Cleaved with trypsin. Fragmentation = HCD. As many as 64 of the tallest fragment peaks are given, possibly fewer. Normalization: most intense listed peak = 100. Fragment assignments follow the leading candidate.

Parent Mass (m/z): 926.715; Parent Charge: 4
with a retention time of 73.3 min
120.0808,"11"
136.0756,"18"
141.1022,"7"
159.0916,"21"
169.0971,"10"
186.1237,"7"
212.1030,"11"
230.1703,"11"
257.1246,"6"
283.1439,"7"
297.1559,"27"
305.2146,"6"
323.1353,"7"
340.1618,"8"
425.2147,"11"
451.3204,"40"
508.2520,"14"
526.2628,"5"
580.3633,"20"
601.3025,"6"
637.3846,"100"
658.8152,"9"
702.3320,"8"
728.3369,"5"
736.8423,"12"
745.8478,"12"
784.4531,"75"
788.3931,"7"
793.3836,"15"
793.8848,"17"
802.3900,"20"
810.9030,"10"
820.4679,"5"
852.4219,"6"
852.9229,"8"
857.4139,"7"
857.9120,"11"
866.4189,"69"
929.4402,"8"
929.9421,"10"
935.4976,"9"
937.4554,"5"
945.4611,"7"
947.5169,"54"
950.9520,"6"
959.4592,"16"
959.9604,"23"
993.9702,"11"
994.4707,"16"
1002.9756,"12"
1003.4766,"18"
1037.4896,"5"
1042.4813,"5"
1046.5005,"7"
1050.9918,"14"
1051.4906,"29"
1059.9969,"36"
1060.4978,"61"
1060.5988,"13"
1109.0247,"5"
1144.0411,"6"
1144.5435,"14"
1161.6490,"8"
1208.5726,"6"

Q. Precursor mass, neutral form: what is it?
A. The neutral mass is 3702.831 Da, from (m/z − 1.00728) × 4.

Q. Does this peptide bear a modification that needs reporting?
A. Yes, the peptide carries carbamidomethylation on C1, a TMTpro tag on K4 and a TMTpro tag on K26.

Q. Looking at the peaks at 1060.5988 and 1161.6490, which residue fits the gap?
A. The interval measures 101.0502 and matches threonine (T), residue mass 101.0477.

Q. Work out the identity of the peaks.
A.
y1: 451.3204
y2: 580.3633
y3: 637.3846
y4: 784.4531
y5: 947.5169
y6: 1060.5988
y7: 1161.6490
b4: 820.4679
b5: 935.4976
b7(2+): 601.3025
b8(2+): 658.8152
b9(2+): 702.3320
b10(2+): 745.8478
b11(2+): 802.3900
b12(2+): 866.4189
b13(2+): 959.4592
b14(2+): 1002.9756
b15(2+): 1059.9969
b17(2+): 1144.0411
b10-H2O(2+): 736.8423
b11-H2O(2+): 793.3836
b12-H2O(2+): 857.4139
b12-NH3(2+): 857.9120
b13-NH3(2+): 950.9520
b14-H2O(2+): 993.9702
b14-NH3(2+): 994.4707
b15-H2O(2+): 1050.9918
b15-NH3(2+): 1051.4906
PA-CO internal: 141.1022
PA internal: 169.0971
NP internal: 212.1030
QQ internal: 257.1246
PAQ internal: 297.1559
PAQQ internal: 425.2147
PAQQT internal: 526.2628
F immonium: 120.0808
Y immonium: 136.0756
W immonium: 159.0916
whole tag: 305.2146
b11-H2O(2+) iso1: 793.8848
b13(2+) iso1: 959.9604
b14(2+) iso1: 1003.4766
b15(2+) iso1: 1060.4978
b17(2+) iso1: 1144.5435

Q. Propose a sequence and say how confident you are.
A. C[Carbamidomethyl]QVK[TMTpro]DHEDSSLQWSNPAQQTLYFGEK[TMTpro]
Conf.: 99%
Lower-ranked matches: none in contention

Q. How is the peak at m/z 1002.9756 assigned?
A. The signal at m/z 1002.9756 corresponds to b14(2+), namely the first 14 residues (CQVKDHEDSSLQWS), charge 2+.

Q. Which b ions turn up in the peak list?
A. b4, b5, b7, b8, b9, b10, b11, b12, b13, b14, b15 and b17.

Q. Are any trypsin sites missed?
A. 1 found, after K4.

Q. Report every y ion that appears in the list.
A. y1, y2, y3, y4, y5, y6 and y7.